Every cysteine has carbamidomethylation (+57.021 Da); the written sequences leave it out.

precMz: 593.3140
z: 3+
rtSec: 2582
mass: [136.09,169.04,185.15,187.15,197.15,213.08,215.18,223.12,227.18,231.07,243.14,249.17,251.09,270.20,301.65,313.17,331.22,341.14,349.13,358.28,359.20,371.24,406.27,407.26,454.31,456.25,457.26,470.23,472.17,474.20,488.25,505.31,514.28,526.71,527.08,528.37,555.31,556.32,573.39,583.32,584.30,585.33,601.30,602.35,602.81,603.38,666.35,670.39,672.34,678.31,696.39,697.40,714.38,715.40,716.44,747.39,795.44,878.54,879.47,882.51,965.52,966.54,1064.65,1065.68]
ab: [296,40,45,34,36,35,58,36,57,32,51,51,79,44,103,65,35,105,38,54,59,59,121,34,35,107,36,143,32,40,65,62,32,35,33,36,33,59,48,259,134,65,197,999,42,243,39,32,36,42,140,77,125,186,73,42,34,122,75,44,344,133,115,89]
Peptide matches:
  ETGAEIIVSYLPVGSDK - 0.99
Elemental formula: C79H128N18O28; Precursor mass error: +3.2 ppm; Bonds covered: 11 of 16; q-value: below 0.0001; Source protein: Myo-inositol-1-phosphate synthase (Nmar_0649, A9A3B6); Observed mass: 1776.920 Da; Order not shown by the fragments: E1-T2, G3-A4, E5-I6, S15-K17
Marked peaks: Y immonium = 136.09; b2-H2O = 213.08; b2 = 231.07; b3-H2O = 270.20; b4-H2O = 341.14; y3 = 349.13; b4 = 359.20; y4 = 406.27; b5-H2O = 470.23; y5 = 505.31; b6-H2O = 583.32; b6 = 601.30; y6 = 602.35; b7-H2O = 696.39; b7 = 714.38; y7 = 715.40; y7 13C = 716.44; b8-H2O = 795.44; y8 = 878.54; y8 13C = 879.47; b9-H2O = 882.51; y9 = 965.52; y9 13C = 966.54; y10 = 1064.65; y10 13C = 1065.68

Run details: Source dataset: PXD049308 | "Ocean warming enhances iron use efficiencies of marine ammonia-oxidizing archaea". Sample origin: Nitrosopumilus maritimus SCM1. Experimental condition: strain: SCM1; material: whole cells; medium: trace metal clean medium with 1 mM ammonia. Digestion protease: trypsin. Source instrument: Orbitrap Fusion. Expect fragment mass errors of up to 0.5 m/z.